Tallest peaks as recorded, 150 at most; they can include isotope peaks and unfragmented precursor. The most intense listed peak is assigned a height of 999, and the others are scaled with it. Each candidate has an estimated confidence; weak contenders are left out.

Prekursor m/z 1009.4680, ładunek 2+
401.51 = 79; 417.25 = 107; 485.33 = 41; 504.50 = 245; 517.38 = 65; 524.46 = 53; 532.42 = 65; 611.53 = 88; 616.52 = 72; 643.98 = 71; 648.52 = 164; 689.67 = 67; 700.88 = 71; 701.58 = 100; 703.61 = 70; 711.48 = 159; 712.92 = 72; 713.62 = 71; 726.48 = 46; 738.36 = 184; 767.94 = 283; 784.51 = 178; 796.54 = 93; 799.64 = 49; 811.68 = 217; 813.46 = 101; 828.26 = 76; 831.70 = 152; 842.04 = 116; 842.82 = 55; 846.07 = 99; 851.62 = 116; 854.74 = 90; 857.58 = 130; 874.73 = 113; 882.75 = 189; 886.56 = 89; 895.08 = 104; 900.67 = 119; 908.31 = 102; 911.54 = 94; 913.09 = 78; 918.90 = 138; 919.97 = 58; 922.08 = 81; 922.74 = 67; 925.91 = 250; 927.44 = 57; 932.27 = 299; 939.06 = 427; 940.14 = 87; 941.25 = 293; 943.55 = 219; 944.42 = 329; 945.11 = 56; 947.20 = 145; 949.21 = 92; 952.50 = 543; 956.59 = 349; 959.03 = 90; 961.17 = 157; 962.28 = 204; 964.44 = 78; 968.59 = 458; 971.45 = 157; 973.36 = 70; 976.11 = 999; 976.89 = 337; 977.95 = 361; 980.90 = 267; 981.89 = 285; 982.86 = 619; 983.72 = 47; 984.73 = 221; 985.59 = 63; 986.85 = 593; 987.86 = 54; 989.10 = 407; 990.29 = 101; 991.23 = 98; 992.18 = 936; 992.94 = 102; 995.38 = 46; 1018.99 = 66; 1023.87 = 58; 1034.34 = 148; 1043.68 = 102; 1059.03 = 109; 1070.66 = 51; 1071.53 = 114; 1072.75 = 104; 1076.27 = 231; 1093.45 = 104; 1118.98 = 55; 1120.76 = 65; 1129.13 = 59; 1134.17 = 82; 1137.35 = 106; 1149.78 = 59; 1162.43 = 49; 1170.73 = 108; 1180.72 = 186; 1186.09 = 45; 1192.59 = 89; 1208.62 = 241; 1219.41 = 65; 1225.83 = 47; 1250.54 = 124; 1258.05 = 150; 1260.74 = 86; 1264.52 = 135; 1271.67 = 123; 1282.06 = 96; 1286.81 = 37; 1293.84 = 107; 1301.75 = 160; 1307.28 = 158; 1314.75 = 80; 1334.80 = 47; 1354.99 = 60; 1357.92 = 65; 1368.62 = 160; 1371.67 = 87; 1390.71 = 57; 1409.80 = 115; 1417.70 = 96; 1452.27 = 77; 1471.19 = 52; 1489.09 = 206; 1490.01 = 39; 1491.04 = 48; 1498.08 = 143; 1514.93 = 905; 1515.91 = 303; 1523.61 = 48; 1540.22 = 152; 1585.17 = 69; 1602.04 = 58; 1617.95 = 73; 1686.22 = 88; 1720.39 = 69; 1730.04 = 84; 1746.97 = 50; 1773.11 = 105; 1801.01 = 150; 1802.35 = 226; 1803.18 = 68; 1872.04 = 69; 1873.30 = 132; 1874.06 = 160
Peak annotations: 401.51: b(3), 417.25: y(5), 504.50: y(6), 726.48: b(6), 796.54: b(7)-NH3, 813.46: b(7), 1071.53: b(9), 1286.81: b(11), 1514.93: b(13), 1515.91: b(13) 13C, 1602.04: b(14), 1617.95: y(16), 1730.04: b(16), 1746.97: y(17), 1801.01: b(17), 1872.04: b(18)
Putative IDs: {"DREEPVSEETNLDSAGAAK": "probable, 90%"}
Elemental formula: C81H132N24O36
Calculated monoisotopic mass: 2016.9236 Da
Mass error: -1.1 ppm
Bonds covered: 11 of 18
Taxon: Selaginella moellendorffii
Order not shown by the fragments: D1-R2, E4-V6, T10-N11, L12-D13, A15-G16

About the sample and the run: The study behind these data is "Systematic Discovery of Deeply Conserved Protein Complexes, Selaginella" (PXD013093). The sample derives from Selaginella moellendorffii. Sample conditions: run type: fraction series; material: green tissue; extract: native protein extract, size exclusion chromatography; fraction: SEC fraction 03. Proteolysis was carried out with trypsin. Measured on Orbitrap Fusion Lumos. The fragment scans are low resolution (about ±0.5 m/z).